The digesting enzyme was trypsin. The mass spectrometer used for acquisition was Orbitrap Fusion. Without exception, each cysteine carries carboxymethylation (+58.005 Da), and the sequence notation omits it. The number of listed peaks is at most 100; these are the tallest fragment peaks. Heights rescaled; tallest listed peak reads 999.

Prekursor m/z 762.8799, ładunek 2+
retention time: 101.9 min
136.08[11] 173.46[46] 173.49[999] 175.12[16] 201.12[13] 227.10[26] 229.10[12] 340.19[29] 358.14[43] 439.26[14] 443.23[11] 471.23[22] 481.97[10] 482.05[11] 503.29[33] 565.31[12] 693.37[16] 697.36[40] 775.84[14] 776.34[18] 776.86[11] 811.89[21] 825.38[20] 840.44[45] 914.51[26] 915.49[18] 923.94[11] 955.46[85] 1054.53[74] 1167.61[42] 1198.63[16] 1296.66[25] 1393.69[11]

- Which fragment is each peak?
  y_1 +R 175.12
y_4 +QYV 565.31
y_5 +Q 693.37
y_6 +F 840.44
y_7 +D 955.46
y_8 +V 1054.53
y_9 +L 1167.61
y_10 +E 1296.66
y_11 +P 1393.69
y_11^2 697.36
b_2 +MP 229.10
b_3 +E 358.14
b_4 +L 471.23
a_4 443.23
internal PEL 340.19
internal PELV 439.26
imm. Y 136.08

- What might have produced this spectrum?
  MPELVDFQQYVR, almost certain

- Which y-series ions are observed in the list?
  y1, y4, y5, y6, y7, y8, y9, y10 and y11.

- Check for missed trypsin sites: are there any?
  Count: 0.

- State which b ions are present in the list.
  b2, b3 and b4.